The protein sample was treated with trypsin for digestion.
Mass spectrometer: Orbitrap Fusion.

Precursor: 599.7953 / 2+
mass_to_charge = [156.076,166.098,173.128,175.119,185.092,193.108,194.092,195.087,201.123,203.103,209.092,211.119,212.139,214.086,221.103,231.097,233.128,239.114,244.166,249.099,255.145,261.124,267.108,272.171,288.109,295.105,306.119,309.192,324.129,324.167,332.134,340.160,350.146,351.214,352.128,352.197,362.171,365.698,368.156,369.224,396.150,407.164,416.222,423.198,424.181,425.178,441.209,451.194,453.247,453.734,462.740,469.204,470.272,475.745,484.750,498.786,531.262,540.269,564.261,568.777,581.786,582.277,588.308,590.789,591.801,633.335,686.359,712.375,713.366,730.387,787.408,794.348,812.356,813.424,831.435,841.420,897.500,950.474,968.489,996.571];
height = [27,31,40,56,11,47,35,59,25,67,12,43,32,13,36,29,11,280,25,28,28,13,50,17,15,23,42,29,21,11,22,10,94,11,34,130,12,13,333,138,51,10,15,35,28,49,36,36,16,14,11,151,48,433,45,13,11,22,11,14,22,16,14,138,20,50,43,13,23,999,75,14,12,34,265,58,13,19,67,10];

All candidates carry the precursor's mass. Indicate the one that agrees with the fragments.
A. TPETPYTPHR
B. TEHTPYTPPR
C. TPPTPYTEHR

B, TEHTPYTPPR. Per candidate, the matched b and y ions number 1 for A, 14 for B and 1 for C.

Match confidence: 99%
Identified fragments: 175.119 is y1, 203.103 is a2, 211.119 is HT-CO internal, 221.103 is HT-H2O internal, 231.097 is b2, 233.128 is PY-CO internal, 239.114 is HT internal, 249.099 is EH-H2O internal, 255.145 is y2-NH3, 261.124 is PY internal, 267.108 is EH internal, 272.171 is y2, 340.160 is a3, 350.146 is b3-H2O, 351.214 is y3-H2O, 352.197 is y3-NH3, 362.171 is TPY internal, 365.698 is y6^2, 368.156 is b3, 369.224 is y3, 416.222 is y7^2, 441.209 is a4, 451.194 is b4-H2O, 453.247 is y4-NH3, 469.204 is b4, 470.272 is y4, 475.745 is y8-H2O^2, 484.750 is y8^2, 540.269 is y9-H2O^2, 590.789 is prec-H2O^2, 633.335 is y5, 712.375 is y6-H2O, 713.366 is y6-NH3, 730.387 is y6, 812.356 is b7-H2O, 813.424 is y7-H2O, 831.435 is y7, 950.474 is y8-H2O, 968.489 is y8